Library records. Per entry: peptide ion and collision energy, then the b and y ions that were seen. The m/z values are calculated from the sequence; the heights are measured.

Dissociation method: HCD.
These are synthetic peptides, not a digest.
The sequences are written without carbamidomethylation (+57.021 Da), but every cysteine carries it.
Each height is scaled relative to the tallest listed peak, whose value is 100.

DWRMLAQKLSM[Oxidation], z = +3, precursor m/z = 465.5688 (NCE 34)
166.053=33 = y1
229.611=25 = b3^2+
253.085=44 = y2
295.131=7 = b4^2+
302.114=7 = b2
347.184=3 = y6^2+
351.673=5 = b5^2+
366.169=20 = y3
387.192=6 = b6^2+
458.215=100 = b3
494.264=49 = y4
547.296=24 = y9^2+
571.811=5 = b9^2+
589.255=78 = b4
622.323=32 = y5
640.336=6 = y10^2+
693.360=44 = y6
702.339=48 = b5
773.376=19 = b6
806.444=4 = y7
901.435=10 = b7

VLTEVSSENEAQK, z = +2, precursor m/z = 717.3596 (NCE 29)
147.113=10 = y1
213.160=38 = b2
275.171=3 = y2
314.207=13 = b3
346.208=11 = y3
443.250=18 = b4
475.251=5 = y4
496.238=2 = y9^2+
542.318=5 = b5
589.294=10 = y5
611.283=6 = y11^2+
718.337=9 = y6
805.369=27 = y7
892.401=100 = y8
991.469=50 = y9
1120.512=25 = y10
1221.559=49 = y11

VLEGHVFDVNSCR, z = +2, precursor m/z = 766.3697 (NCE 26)
175.119=7 = y1
213.160=17 = b2
335.150=3 = y2
342.202=3 = b3
422.182=7 = y3
536.225=13 = y4
536.283=42 = b5
567.261=38 = y9^2+
595.772=42 = y10^2+
635.293=35 = y5
635.351=50 = b6
660.294=70 = y11^2+
716.836=37 = y12^2+
750.320=23 = y6
782.420=13 = b7
897.388=100 = y7
996.457=49 = y8
1133.516=9 = y9
1190.537=18 = y10
1319.580=20 = y11

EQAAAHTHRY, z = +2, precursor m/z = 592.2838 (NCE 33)
258.108=32 = b2
329.146=21 = b3
338.182=16 = y2
357.178=20 = y5^2+
392.696=18 = y6^2+
400.183=14 = b4
428.215=9 = y7^2+
463.733=37 = y8^2+
471.220=7 = b5
475.241=31 = y3
501.747=30 = b9^2+
576.289=67 = y4
608.279=10 = b6
713.348=75 = y5
784.385=77 = y6
855.422=60 = y7
926.459=100 = y8

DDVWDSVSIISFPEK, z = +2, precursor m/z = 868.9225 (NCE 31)
147.113=17 = y1
231.061=24 = b2
330.130=34 = b3
373.208=100 = y3
516.209=19 = b4
520.277=24 = y4
607.309=43 = y5
718.268=10 = b6
720.393=27 = y6
833.477=15 = y7
920.509=52 = y8
1019.577=12 = y9
1106.609=27 = y10
1221.636=43 = y11
1407.715=15 = y12